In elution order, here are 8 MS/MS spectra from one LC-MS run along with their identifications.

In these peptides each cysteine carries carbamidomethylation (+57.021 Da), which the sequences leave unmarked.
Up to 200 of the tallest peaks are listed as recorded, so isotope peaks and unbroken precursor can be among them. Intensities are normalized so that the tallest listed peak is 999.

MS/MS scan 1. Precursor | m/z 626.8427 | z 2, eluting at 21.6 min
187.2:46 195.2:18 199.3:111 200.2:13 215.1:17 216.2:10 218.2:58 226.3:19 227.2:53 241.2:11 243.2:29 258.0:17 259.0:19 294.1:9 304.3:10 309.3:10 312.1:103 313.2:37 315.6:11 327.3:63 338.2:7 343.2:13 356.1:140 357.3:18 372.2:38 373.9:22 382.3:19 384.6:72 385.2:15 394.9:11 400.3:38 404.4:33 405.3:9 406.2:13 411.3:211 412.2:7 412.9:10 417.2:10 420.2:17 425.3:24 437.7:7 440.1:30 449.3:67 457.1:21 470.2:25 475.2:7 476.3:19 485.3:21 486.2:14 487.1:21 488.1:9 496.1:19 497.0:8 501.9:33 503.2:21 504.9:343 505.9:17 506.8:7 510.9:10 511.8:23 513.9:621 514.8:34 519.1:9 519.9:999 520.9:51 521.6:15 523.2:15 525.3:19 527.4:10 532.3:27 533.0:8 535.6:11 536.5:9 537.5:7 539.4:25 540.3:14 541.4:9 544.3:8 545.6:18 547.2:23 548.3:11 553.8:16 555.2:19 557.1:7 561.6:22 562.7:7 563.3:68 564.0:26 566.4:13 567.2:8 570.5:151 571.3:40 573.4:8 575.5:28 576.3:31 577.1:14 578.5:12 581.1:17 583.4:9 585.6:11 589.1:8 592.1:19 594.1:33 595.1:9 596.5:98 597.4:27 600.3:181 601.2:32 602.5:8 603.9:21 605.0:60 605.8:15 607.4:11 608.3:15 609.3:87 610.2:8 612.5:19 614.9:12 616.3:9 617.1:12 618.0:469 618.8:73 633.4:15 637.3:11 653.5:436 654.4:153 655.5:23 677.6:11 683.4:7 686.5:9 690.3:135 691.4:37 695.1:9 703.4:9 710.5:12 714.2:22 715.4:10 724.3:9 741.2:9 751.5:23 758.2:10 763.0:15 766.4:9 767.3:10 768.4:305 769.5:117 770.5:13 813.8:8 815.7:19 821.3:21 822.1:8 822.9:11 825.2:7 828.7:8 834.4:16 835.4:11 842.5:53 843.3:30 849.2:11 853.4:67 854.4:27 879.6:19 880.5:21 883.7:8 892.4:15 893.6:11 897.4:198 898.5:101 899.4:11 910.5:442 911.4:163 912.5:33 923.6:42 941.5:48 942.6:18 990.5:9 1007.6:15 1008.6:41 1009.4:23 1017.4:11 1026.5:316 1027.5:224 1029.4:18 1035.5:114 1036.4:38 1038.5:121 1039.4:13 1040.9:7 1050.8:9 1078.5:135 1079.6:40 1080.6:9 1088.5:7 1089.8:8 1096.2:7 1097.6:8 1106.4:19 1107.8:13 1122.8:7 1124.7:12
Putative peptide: LIEEDGGKVHR - 99%
Annotation:
199.3 → a2
227.2 → b2
312.1 → y2
356.1 → b3
411.3 → y3
412.2 → y3 iso1
485.3 → b4
504.9 → y9-H2O^2
513.9 → y9^2
539.4 → y4
570.5 → y10^2
596.5 → y5
597.4 → y5 iso1
600.3 → b5
601.2 → b5 iso1
618.0 → p-H2O^2
653.5 → y6
654.4 → y6 iso1
768.4 → y7
769.5 → y7 iso1
842.5 → b8
843.3 → b8 iso1
897.4 → y8
898.5 → y8 iso1
941.5 → b9
942.6 → b9 iso1
1008.6 → y9-H2O
1026.5 → y9
1027.5 → y9 iso1
1078.5 → b10
1079.6 → b10 iso1

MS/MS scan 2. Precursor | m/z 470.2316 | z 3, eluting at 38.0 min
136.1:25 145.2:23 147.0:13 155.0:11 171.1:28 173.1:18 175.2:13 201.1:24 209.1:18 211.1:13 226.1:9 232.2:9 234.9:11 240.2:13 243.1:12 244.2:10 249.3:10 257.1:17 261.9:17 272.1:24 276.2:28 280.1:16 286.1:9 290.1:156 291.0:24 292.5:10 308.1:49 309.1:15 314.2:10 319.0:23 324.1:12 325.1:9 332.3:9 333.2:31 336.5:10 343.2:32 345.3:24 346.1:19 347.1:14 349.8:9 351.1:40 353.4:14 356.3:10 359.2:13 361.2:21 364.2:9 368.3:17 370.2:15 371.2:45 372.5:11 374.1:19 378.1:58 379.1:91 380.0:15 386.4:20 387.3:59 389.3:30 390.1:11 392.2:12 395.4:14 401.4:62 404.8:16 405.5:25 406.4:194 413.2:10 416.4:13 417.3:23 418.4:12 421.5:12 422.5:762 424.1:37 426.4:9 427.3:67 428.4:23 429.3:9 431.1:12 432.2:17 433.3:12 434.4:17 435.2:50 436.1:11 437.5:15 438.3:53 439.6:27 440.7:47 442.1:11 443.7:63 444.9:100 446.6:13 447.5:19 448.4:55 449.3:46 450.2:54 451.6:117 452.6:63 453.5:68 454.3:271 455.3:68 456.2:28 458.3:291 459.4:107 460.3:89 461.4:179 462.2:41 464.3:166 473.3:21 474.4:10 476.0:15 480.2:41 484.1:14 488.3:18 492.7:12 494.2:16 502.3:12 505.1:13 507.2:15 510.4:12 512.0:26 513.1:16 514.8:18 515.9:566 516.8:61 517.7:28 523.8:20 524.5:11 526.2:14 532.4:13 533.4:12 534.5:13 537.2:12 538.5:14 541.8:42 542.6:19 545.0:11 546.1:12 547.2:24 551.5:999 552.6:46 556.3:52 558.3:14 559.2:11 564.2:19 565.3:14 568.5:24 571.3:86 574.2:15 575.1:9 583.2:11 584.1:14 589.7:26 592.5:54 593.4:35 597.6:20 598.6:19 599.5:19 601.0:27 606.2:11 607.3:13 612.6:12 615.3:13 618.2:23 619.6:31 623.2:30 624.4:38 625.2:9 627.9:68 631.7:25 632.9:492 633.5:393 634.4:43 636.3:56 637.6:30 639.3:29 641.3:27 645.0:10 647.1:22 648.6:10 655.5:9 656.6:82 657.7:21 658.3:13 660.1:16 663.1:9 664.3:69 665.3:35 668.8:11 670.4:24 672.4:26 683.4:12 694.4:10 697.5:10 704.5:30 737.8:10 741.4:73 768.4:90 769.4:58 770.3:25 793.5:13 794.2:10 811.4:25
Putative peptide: GSYADAAHYQLGR - 99%
Annotation:
136.1 → immonium Y
290.1 → b3-H2O
308.1 → b3
345.3 → y3
379.1 → b4
380.0 → b4 iso1
422.5 → y11^3 or y7^2
451.6 → y12^3
458.3 → y8^2
464.3 → p-H2O^3
473.3 → y4
515.9 → y9^2
551.5 → y10^2
632.9 → y11^2

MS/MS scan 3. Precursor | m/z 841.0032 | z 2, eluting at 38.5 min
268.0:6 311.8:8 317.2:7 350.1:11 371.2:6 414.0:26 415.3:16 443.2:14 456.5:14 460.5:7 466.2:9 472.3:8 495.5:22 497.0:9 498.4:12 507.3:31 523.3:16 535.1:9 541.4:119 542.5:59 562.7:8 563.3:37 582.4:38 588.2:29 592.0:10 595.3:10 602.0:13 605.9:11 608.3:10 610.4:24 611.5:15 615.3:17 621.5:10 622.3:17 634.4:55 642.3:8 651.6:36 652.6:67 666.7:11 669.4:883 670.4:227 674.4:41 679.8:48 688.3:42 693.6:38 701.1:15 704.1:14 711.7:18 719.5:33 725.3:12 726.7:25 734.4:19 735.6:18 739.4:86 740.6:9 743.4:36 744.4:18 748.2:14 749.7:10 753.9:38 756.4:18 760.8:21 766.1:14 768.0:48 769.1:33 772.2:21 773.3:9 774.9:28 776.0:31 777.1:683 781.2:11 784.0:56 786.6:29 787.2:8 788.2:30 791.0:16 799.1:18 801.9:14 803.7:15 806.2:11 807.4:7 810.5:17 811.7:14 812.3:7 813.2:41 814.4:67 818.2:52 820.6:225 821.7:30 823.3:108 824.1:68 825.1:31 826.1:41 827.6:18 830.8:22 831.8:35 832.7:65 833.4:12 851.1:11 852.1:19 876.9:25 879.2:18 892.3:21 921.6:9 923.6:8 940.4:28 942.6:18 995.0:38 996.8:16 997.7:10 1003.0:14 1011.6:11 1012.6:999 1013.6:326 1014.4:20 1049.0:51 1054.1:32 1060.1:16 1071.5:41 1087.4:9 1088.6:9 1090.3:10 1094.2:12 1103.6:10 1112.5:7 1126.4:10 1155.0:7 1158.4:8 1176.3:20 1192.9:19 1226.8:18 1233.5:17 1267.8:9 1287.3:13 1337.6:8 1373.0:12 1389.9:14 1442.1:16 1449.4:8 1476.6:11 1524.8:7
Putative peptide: RLGAVIEASDVRPAVK - 90%
Annotation:
582.4 → a6
610.4 → b6
669.4 → y6
670.4 → y6 iso1
739.4 → b7
740.6 → b7 iso1
1012.6 → b10
1013.6 → b10 iso1
1071.5 → y10

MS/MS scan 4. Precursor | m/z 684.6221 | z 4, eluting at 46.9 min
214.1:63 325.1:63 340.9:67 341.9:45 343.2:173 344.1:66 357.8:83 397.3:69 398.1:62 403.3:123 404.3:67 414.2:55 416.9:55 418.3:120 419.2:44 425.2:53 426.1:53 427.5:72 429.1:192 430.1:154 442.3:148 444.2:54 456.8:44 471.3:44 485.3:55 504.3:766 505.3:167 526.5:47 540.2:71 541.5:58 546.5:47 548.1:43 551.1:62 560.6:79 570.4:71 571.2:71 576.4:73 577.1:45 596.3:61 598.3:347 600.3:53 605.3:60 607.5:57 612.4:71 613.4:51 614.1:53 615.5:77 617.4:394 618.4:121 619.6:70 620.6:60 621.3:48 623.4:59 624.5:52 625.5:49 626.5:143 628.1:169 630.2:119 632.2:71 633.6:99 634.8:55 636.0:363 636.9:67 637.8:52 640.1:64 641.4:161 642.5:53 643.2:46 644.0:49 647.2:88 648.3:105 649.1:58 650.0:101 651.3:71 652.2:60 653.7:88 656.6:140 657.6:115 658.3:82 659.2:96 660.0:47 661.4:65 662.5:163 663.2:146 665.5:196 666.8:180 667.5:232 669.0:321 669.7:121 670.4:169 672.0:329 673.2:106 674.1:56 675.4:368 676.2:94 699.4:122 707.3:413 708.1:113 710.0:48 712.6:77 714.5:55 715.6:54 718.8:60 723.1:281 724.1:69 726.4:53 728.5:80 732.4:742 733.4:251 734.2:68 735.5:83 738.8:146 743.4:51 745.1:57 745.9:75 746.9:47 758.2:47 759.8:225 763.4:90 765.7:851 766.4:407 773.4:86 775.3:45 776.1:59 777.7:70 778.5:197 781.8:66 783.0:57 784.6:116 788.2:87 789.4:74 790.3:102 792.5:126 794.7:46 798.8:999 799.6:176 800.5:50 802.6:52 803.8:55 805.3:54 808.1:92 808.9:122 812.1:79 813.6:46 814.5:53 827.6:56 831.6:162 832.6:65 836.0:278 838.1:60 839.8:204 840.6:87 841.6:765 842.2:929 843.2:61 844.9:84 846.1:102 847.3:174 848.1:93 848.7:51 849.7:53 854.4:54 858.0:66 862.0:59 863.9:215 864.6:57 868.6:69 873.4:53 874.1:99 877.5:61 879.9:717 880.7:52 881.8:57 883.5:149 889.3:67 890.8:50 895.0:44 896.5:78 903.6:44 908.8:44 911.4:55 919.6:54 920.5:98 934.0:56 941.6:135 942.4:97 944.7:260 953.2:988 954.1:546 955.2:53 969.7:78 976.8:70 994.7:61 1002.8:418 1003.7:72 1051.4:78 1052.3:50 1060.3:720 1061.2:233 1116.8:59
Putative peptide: VNEVQAGRPTEVREEPLVDLTKQQ - 99%
Annotation:
214.1 → b2
343.2 → b3
403.3 → y3
442.3 → b4
504.3 → y4
505.3 → y4 iso1
570.4 → b5
598.3 → b16^3
617.4 → y5
618.4 → y5 iso1
636.0 → b17^3
641.4 → b6
642.5 → b6 iso1
669.0 → b18^3
707.3 → b19^3
728.5 → y12^2
732.4 → y6
733.4 → y6 iso1
765.7 → y20^3
798.8 → y21^3
831.6 → y7
832.6 → y7 iso1
841.6 → y22^3
854.4 → b8
879.9 → y23^3
941.6 → y16^2
944.7 → y8
953.2 → b17^2
1002.8 → b18^2
1060.3 → b19^2

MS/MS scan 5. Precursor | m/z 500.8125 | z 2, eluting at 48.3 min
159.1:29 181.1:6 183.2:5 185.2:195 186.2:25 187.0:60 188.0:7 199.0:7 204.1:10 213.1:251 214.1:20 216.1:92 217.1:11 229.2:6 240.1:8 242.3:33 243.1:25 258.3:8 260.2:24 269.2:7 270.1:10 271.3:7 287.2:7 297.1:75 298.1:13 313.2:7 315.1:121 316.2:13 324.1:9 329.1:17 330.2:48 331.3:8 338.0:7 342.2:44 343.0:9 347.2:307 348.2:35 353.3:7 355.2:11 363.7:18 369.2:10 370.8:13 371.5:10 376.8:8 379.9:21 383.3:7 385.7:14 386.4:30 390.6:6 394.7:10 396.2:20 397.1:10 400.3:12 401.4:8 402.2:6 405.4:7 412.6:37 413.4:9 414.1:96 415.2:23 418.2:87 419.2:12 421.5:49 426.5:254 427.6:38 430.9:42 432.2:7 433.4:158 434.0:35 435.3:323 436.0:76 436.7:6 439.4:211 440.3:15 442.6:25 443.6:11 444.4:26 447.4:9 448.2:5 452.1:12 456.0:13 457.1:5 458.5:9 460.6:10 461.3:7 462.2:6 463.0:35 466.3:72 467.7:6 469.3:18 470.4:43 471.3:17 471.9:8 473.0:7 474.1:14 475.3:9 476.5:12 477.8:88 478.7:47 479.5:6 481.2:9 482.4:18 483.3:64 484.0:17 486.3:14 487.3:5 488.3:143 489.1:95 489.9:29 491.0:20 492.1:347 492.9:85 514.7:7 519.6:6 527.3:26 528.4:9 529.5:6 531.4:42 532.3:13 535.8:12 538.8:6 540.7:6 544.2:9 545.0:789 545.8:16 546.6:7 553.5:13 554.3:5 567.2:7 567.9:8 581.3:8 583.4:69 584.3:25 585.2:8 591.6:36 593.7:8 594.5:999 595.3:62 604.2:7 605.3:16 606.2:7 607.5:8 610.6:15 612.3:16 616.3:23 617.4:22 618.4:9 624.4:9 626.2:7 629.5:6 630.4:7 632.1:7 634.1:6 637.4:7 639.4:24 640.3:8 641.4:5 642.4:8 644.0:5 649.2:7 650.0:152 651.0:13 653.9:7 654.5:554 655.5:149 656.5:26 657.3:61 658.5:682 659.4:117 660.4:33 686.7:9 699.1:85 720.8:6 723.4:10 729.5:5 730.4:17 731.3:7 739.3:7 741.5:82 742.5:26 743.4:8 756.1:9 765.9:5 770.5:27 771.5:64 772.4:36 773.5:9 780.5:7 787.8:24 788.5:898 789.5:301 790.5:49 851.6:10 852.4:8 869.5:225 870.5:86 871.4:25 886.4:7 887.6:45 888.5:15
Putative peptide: LVEKLASQL - 99%
Annotation:
185.2 → a2
213.1 → b2
260.2 → y2
342.2 → b3
347.2 → y3
418.2 → y4
419.2 → y4 iso1
435.3 → b8^2 or y8-H2O^2
470.4 → b4
471.3 → b4 iso1
492.1 → p-H2O^2
531.4 → y5
532.3 → y5 iso1
583.4 → b5
584.3 → b5 iso1
654.5 → b6
655.5 → b6 iso1
659.4 → y6
660.4 → y6 iso1
741.5 → b7
742.5 → b7 iso1
770.5 → y7-H2O
771.5 → y7-NH3
772.4 → y7-NH3 iso1
788.5 → y7
789.5 → y7 iso1
869.5 → b8
870.5 → b8 iso1
887.6 → y8
888.5 → y8 iso1

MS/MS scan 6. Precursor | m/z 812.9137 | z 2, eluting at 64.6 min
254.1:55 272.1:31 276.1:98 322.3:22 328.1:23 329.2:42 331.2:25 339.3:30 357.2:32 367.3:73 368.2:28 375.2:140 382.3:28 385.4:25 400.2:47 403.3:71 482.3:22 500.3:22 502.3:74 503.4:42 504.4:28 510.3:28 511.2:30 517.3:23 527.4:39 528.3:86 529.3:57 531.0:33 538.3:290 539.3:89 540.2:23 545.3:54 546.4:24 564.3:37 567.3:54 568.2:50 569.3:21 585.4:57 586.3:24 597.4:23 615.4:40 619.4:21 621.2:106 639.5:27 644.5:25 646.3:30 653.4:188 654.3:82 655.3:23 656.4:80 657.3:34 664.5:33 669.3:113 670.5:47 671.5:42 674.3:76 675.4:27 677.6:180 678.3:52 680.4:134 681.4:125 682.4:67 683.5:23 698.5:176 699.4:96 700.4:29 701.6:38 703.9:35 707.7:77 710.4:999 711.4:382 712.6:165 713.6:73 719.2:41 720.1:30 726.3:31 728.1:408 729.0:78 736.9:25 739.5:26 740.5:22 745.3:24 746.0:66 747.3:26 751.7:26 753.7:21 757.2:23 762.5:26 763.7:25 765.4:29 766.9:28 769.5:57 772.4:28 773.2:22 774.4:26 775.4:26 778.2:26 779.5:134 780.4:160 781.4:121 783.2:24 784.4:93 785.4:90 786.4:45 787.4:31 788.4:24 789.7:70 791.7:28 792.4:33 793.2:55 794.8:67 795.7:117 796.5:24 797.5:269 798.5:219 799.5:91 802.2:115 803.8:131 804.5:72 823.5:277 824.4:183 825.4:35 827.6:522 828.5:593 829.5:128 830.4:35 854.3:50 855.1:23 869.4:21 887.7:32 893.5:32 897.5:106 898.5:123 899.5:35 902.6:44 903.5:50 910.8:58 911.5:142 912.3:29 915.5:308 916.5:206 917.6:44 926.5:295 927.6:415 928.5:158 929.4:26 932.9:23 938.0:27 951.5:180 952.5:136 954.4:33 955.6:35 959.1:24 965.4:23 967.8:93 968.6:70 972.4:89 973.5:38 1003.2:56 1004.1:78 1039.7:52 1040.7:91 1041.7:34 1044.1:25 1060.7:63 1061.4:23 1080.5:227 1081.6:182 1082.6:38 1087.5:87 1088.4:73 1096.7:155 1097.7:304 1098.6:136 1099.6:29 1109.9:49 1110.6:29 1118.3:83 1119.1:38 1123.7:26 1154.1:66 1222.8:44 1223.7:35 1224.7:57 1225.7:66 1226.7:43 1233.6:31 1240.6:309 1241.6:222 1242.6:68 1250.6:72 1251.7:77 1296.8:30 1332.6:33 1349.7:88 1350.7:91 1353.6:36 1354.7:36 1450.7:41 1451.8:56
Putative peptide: GITLCEQLGDYVTR - 99%
Annotation:
272.1 → b3
276.1 → y2
367.3 → b4-H2O
375.2 → y3
385.4 → b4
517.3 → a5
527.4 → b5-H2O
538.3 → y4
539.3 → y4 iso1
545.3 → b5
546.4 → b5 iso1
646.3 → a6
653.4 → y5
654.3 → y5 iso1
656.4 → b6-H2O
657.3 → b6-H2O iso1
674.3 → b6
675.4 → b6 iso1
677.6 → y11^2
710.4 → y6
711.4 → y6 iso1
728.1 → y12^2
784.4 → b7-H2O
803.8 → p-H2O^2
823.5 → y7
824.4 → y7 iso1
897.5 → b8-H2O
898.5 → b8-NH3
899.5 → b8-NH3 iso1
915.5 → b8
916.5 → b8 iso1
951.5 → y8
952.5 → y8 iso1
972.4 → b9
973.5 → b9 iso1
1080.5 → y9
1081.6 → y9 iso1
1087.5 → b10
1088.4 → b10 iso1
1233.6 → b11-NH3
1240.6 → y10
1241.6 → y10 iso1
1250.6 → b11
1332.6 → b12-NH3
1349.7 → b12
1350.7 → b12 iso1
1353.6 → y11
1354.7 → y11 iso1
1450.7 → b13

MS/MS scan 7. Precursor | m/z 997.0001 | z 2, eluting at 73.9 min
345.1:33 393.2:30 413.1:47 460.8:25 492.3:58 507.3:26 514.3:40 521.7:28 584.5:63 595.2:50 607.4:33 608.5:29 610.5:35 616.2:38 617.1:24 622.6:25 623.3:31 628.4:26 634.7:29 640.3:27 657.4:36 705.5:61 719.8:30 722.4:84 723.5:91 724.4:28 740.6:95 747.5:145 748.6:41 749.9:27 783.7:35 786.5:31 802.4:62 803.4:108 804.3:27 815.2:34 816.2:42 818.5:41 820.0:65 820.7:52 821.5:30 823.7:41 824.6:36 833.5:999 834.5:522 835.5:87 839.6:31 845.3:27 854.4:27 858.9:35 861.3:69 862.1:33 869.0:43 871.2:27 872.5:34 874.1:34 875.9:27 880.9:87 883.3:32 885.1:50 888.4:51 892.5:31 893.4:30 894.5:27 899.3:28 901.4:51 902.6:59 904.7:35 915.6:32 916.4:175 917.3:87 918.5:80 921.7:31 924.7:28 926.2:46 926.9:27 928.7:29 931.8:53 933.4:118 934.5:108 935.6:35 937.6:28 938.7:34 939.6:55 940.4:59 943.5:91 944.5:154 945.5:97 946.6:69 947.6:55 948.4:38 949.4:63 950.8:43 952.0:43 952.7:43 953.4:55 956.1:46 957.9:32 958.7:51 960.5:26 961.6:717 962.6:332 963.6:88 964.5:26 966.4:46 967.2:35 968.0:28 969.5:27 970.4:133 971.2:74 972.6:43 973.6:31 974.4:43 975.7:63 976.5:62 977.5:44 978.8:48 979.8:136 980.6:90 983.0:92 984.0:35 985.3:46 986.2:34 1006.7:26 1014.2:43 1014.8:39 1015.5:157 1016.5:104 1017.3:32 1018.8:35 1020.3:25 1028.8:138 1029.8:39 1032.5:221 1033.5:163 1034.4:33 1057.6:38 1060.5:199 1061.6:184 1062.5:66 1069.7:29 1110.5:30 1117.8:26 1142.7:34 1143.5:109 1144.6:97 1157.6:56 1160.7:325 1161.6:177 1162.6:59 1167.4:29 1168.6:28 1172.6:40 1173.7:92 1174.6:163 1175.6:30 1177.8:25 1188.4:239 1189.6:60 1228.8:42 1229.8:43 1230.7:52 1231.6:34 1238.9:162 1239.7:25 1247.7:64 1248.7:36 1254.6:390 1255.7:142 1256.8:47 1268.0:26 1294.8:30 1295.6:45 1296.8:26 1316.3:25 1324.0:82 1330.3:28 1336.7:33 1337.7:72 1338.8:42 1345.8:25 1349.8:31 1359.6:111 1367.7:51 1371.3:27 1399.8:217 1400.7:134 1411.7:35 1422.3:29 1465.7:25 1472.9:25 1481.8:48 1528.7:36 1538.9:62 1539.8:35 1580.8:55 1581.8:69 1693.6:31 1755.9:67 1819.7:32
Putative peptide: NGQIDEYLVQPEDFGIR - 90%
Annotation:
492.3 → y4
607.4 → y5
640.3 → b6-NH3
657.4 → b6
802.4 → b7-H2O
803.4 → b7-NH3
804.3 → b7-NH3 iso1
833.5 → y7
834.5 → y7 iso1
916.4 → b8-NH3
917.3 → b8-NH3 iso1
933.4 → b8
943.5 → y8-H2O
944.5 → y8-NH3
945.5 → y8-NH3 iso1
961.6 → y8
962.6 → y8 iso1
1015.5 → b9-NH3
1016.5 → b9-NH3 iso1
1032.5 → b9
1033.5 → b9 iso1
1060.5 → y9
1143.5 → b10-NH3
1144.6 → b10-NH3 iso1
1160.7 → b10
1161.6 → b10 iso1
1173.7 → y10
1239.7 → b11-H2O
1336.7 → y11
1465.7 → y12
1580.8 → y13

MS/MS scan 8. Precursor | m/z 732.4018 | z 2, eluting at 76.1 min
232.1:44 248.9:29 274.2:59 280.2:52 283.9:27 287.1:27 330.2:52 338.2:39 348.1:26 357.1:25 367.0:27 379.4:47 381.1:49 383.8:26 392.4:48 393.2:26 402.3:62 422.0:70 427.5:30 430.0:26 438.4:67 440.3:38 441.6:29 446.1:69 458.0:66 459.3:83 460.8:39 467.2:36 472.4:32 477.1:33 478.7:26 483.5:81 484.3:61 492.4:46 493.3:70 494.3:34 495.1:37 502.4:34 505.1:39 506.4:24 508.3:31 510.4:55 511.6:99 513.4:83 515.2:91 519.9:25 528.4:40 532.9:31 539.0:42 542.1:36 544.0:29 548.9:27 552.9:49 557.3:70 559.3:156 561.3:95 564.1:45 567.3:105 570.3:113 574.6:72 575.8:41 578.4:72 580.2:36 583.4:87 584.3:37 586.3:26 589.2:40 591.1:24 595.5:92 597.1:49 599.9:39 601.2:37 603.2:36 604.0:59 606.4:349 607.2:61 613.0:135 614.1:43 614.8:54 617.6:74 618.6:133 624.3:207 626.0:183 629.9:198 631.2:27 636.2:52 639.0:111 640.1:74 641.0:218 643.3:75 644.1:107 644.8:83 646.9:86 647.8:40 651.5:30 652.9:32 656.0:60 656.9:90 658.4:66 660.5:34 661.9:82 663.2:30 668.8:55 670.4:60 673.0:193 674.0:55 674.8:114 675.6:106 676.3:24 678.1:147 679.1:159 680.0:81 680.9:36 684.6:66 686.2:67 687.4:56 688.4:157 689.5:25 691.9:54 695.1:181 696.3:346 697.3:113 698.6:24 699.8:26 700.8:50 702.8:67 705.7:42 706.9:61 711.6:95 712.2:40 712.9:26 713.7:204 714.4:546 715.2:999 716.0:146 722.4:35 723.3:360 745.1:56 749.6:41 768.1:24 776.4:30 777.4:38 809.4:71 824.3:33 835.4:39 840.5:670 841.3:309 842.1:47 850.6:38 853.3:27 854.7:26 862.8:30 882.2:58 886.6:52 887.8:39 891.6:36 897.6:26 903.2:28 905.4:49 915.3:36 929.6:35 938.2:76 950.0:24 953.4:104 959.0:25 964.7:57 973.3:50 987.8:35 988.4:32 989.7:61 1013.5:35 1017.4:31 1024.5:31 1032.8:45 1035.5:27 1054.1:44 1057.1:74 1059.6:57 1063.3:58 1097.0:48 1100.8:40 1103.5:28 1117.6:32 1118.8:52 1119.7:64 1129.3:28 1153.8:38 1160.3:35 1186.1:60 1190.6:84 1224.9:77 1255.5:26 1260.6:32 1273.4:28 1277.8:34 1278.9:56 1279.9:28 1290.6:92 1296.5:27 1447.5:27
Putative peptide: FSIYLPLDLGASPA - 99%
Annotation:
274.2 → y3
330.2 → b3-H2O
348.1 → b3
493.3 → b4-H2O
515.2 → y6
606.4 → b5-H2O
607.2 → b5-H2O iso1
624.3 → b5
723.3 → p-H2O^2
840.5 → y9
953.4 → y10
1119.7 → b10
1190.6 → b11

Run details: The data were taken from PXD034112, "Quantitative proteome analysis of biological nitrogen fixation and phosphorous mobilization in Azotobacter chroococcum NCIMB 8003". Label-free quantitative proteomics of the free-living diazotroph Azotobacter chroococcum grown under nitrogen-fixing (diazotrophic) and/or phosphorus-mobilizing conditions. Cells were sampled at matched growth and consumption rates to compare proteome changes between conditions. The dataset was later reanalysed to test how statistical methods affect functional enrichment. Cells washed in phosphate buffer, sonicated, proteins precipitated with 2D Clean-Up kit, resuspended in urea buffer; label-free LC-MS/MS on Orbitrap Fusion. Sample details: organism: Azotobacter chroococcum; strain: NCIMB 8003; material: cells. The digesting enzyme was trypsin. The instrument was Orbitrap Fusion, and the fragmentation method was CID. Fragments were measured at unit resolution, so match them within 0.5 m/z.